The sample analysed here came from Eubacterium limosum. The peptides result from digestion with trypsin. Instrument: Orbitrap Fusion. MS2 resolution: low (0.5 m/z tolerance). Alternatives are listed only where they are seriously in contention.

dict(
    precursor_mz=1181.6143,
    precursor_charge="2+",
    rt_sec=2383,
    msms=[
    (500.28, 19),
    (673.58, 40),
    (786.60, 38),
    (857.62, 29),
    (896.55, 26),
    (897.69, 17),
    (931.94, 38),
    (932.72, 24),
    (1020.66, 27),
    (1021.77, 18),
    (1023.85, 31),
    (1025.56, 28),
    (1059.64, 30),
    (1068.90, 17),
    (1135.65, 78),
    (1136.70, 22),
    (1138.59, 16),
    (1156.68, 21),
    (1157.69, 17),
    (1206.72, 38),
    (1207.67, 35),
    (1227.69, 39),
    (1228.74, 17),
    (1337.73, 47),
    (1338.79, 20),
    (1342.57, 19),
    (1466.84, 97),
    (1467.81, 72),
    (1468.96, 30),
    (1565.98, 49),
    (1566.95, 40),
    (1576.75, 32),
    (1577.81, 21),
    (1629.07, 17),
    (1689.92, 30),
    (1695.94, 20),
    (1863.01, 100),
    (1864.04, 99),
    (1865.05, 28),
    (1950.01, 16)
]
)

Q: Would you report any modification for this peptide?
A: Modifications to report: none.

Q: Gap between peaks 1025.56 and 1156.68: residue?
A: The residue matching the gap of 131.12 is methionine (M), residue mass 131.04.

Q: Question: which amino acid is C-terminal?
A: Lysine, K.

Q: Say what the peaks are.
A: 500.28 b5, 673.58 y7, 786.60 y8, 857.62 y9, 896.55 b9, 897.69 b9 isotope, 931.94 y18^2, 1020.66 y10, 1021.77 y10 isotope, 1025.56 b10, 1068.90 y21^2, 1135.65 y11, 1136.70 y11 isotope, 1138.59 b11-H2O, 1156.68 b11, 1157.69 b11 isotope, 1206.72 y12, 1207.67 y12 isotope, 1227.69 b12, 1228.74 b12 isotope, 1337.73 y13, 1338.79 y13 isotope, 1342.57 b13, 1466.84 y14, 1467.81 y14 isotope, 1565.98 y15, 1566.95 y15 isotope, 1576.75 b15, 1577.81 b15 isotope, 1689.92 b16, 1863.01 y18, 1864.04 y18 isotope, 1950.01 y19

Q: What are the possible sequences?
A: IIDASPAEVEMADYAISGLVAVK 99%